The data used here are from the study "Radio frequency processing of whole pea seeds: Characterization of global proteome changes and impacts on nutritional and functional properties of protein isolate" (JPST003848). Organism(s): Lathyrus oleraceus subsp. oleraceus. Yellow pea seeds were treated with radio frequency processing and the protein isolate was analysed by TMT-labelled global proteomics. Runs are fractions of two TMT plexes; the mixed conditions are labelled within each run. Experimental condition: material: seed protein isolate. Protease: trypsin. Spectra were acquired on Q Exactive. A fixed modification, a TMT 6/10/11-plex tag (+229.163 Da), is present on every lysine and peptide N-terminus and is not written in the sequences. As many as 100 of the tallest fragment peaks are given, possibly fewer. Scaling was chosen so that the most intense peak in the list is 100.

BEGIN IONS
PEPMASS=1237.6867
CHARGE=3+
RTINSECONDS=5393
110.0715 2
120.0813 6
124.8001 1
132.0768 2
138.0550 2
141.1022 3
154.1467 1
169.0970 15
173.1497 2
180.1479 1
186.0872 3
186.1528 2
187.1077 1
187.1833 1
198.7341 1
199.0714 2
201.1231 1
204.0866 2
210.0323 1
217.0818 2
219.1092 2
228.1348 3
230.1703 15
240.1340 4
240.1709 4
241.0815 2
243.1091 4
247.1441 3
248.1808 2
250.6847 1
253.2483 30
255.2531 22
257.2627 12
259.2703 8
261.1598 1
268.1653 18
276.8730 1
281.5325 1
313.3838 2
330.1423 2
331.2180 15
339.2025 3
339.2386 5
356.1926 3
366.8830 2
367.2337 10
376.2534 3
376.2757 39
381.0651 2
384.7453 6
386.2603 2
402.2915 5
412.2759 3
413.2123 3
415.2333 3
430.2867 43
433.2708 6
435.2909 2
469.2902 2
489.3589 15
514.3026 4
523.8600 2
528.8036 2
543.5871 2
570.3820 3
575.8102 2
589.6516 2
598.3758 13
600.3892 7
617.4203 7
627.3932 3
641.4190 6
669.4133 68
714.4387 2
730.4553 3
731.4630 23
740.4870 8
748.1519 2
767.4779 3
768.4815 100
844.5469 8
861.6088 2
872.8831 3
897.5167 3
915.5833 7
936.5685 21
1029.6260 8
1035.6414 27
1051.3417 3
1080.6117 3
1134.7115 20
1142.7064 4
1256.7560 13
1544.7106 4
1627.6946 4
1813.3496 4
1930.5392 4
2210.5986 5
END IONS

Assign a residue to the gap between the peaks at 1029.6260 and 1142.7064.
gap=113.0804; residue=leucine or isoleucine (L/I); residue mass=113.0841

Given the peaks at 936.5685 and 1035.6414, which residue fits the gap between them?
The gap is 99.0729, which matches valine (V), residue mass 99.0684.

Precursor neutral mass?
The value is 3710.038 Da, the product of (m/z − 1.00728) and 3.

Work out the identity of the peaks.
376.2757: y(1)+ +K | 489.3589: y(2)+ +I | 617.4203: y(3)+ +Q | 731.4630: y(4)+ +N | 844.5469: y(5)+ +I | 915.5833: y(6)+ +A | 1029.6260: y(7)+ +N | 1142.7064: y(8)+ +L | 1256.7560: y(9)+ +N | 331.2180: b(1)+ +T | 430.2867: b(2)+ +V | 598.3758: b(4)+ +PA | 669.4133: b(5)+ +A | 768.4815: b(6)+ +V | 936.5685: b(8)+ +PA | 1035.6414: b(9)+ +V | 1134.7115: b(10)+ +V | 600.3892: y(3)-NH3+ | 714.4387: y(4)-NH3+ | 412.2759: b(2)-H2O+ | 402.2915: a(2)+ | 570.3820: a(4)+ | 641.4190: a(5)+ | 740.4870: a(6)+ | 141.1022: internal PA-CO | 169.0970: internal PA | 186.0872: internal GQ | 187.1077: internal SV | 199.0714: internal SE-H2O | 201.1231: internal LS | 217.0818: internal SE | 228.1348: internal NL | 240.1340: internal PAA | 243.1091: internal NQ | 247.1441: internal VF | 261.1598: internal FL | 268.1653: internal VPA | 330.1423: internal SGGQ | 339.2025: internal VPAA | 356.1926: internal INQ | 367.2337: internal VPAV | 413.2123: internal NLNA | 514.3026: internal PAVVF | 120.0813: imm. F | 230.1703: tag ion

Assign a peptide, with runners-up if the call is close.
TVPAAVPAVVFLSGGQSEEEASVNLNAINQIK
ID confidence: confident, 99%

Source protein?
Fructose-bisphosphate aldolase, cytoplasmic isozyme 2 (P46257, Pisum sativum), residues 255 to 286; the same sequence is also encoded elsewhere (other genes: 1).

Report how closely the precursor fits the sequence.
m/z (calc) = 1237.6838; error = +2.3 ppm.

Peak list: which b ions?
b1, b2, b4, b5, b6, b8, b9 and b10.

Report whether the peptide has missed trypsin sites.
It has none.